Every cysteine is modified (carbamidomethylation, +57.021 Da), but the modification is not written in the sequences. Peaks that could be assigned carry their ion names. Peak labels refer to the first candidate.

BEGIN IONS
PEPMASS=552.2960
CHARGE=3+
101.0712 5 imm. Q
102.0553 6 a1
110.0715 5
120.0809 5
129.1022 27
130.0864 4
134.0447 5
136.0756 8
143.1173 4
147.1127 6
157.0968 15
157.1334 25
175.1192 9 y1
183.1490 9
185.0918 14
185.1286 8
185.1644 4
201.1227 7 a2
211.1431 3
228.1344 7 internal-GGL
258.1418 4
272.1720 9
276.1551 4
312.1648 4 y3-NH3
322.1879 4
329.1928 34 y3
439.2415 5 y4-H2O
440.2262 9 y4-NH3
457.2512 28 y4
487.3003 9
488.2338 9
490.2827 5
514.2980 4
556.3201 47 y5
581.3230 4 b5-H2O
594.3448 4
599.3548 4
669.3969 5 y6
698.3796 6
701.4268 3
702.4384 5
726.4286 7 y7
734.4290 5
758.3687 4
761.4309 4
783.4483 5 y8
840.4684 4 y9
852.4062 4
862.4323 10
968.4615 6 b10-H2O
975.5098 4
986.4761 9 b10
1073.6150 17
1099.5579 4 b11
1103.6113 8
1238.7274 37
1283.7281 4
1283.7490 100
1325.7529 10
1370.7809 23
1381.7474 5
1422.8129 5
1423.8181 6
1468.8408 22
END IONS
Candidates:
  EVKLEESGGGLVQPGR: 99%
PTMs: none
Chemical formula: C70H119N21O25
Mass error: -1.5 ppm
Intensity explained: 30%
Cleavages seen: 8 of 15
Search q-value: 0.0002
From protein: Ig heavy chain V region AMPC1 (P01803)
Location: 1-16
Organism: Mus musculus
Neutral mass: 1653.866 Da
Order not fixed by the main ion series: E1-S7, P14-G15

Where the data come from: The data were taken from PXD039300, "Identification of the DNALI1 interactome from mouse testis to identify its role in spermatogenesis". Source species: Mus musculus. The digest was prepared with trypsin. Where isotope peaks gave a fragment's charge, it was converted to its singly charged m/z.